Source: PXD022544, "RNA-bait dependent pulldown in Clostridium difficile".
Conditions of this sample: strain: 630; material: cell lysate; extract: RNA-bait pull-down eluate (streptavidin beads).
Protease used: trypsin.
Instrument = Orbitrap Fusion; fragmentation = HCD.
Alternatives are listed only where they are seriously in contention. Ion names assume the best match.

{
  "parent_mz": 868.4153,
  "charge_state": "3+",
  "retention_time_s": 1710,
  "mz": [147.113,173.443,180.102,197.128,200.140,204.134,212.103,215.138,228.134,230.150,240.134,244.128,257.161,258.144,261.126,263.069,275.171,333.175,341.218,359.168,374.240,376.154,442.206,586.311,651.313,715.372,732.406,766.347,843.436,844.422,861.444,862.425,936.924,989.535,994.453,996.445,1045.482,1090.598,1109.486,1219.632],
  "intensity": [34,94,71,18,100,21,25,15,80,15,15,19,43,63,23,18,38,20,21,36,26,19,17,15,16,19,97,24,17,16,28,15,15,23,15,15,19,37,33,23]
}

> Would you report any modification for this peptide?
Yes. Modification entry: oxidation on M2.

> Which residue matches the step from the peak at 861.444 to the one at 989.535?
The gap amounts to 128.091; the matching residue is lysine (K) at residue mass 128.095.

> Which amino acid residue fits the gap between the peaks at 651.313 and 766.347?
It works out to 115.034, which fits aspartate (D) (residue mass 115.027).

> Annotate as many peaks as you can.
147.113 is y1; 275.171 is y2; 374.240 is y3; 732.406 is y6; 861.444 is y7; 989.535 is y8; 1090.598 is y9; 1219.632 is y10; 261.126 is b2; 376.154 is b3; 651.313 is b5; 766.347 is b6; 994.453 is b8; 1109.486 is b9; 257.161 is y2-H2O; 258.144 is y2-NH3; 715.372 is y6-NH3; 843.436 is y7-H2O; 844.422 is y7-NH3; 197.128 is b2-CH4SO; 1045.482 is b9-CH4SO; 200.140 is VQ-CO internal; 212.103 is PN internal; 228.134 is VQ internal; 230.150 is TK internal; 244.128 is DK internal; 263.069 is M(ox)D internal; 359.168 is PNF internal

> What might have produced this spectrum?
#1 IM(ox)DKFDLDDFQETKEPNFVQK	99%

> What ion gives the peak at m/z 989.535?
The ion y8 accounts for m/z 989.535: the last 8 residues (KEPNFVQK), charge 1+.

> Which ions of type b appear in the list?
b2, b3, b5, b6, b8 and b9.

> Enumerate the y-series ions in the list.
y1, y2, y3, y6, y7, y8, y9 and y10.

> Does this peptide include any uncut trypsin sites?
Yes, 2: after K4 and K14.